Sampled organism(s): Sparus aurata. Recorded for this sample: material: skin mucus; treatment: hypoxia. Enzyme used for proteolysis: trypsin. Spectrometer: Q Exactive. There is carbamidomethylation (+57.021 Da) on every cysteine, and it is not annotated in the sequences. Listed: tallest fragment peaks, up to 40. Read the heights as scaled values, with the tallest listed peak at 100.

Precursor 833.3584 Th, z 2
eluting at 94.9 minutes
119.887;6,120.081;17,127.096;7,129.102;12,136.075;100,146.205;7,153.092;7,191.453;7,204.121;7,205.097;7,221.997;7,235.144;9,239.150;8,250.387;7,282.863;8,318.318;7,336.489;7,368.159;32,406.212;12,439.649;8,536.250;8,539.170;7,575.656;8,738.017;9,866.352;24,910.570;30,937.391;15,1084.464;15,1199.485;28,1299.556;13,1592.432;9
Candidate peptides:
- FGYVDFASEEDMQK (very strong)
Molecular formula: C74H104N16O26S
Error: -0.4 ppm
Matched intensity: 59%
Cleavages seen: 7 of 13
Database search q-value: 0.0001
Stretches of unproven order: F1-G2, S8-D11, M12-K14
Peak identities:
immonium F 120.081
y1-H2O 129.102
immonium Y 136.075
b2 205.097
b3 368.159
y3 406.212
y7 866.352
y8 937.391
y9 1084.464
y10 1199.485